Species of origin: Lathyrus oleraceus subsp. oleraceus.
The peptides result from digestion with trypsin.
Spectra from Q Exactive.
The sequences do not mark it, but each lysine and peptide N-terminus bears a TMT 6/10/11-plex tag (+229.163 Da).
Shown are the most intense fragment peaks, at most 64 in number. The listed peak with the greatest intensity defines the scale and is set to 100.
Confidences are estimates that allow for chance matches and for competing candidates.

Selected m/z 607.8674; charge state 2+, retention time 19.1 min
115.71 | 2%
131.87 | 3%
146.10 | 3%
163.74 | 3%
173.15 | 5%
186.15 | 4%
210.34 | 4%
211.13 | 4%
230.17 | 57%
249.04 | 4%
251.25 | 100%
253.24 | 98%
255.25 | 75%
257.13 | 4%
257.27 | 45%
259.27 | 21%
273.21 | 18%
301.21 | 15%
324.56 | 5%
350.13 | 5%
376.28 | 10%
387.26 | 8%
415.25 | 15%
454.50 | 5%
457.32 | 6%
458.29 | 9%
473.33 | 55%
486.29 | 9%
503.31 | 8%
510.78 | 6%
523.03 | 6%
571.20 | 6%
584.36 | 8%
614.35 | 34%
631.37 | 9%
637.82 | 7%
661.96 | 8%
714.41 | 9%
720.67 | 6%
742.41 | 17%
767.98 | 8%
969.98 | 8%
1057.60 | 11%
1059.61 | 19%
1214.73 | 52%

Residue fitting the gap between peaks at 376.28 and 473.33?
A gap of 97.05 fits proline (P), residue mass 97.05.

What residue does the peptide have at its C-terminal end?
It is lysine (K).

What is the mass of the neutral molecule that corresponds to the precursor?
1213.720 Da, i.e. (m/z − 1.00728) × 2.

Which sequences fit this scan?
ANAQQPK
Confidence in the match: 99%

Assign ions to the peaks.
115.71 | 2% [unknown]
131.87 | 3% [unknown]
146.10 | 3% [unknown]
163.74 | 3% [unknown]
173.15 | 5% [unknown]
186.15 | 4% [unknown]
210.34 | 4% [unknown]
211.13 | 4% [unknown]
230.17 | 57% [intact tag]
249.04 | 4% [unknown]
251.25 | 100% [unknown]
253.24 | 98% [unknown]
255.25 | 75% [unknown]
257.13 | 4% [unknown]
257.27 | 45% [unknown]
259.27 | 21% [unknown]
273.21 | 18% [a1]
301.21 | 15% [b1]
324.56 | 5% [unknown]
350.13 | 5% [unknown]
376.28 | 10% [y1]
387.26 | 8% [a2]
415.25 | 15% [b2]
454.50 | 5% [unknown]
457.32 | 6% [unknown]
458.29 | 9% [a3]
473.33 | 55% [y2]
486.29 | 9% [b3]
503.31 | 8% [unknown]
510.78 | 6% [unknown]
523.03 | 6% [unknown]
571.20 | 6% [unknown]
584.36 | 8% [y3-17]
614.35 | 34% [b4]
631.37 | 9% [unknown]
637.82 | 7% [unknown]
661.96 | 8% [unknown]
714.41 | 9% [a5]
720.67 | 6% [unknown]
742.41 | 17% [b5]
767.98 | 8% [unknown]
969.98 | 8% [unknown]
1057.60 | 11% [unknown]
1059.61 | 19% [unknown]
1214.73 | 52% [parent]

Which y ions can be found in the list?
y1 and y2.

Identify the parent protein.
V-type proton ATPase proteolipid subunit (KIW84_024507, A0A9D5BCW8, Pisum sativum), residues 122 to 128; it is shared, with other genes numbering 2.

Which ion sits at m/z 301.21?
The identity of the m/z 301.21 peak is b1: the first residue (A), charge 1+.

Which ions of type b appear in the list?
b1, b2, b3, b4 and b5.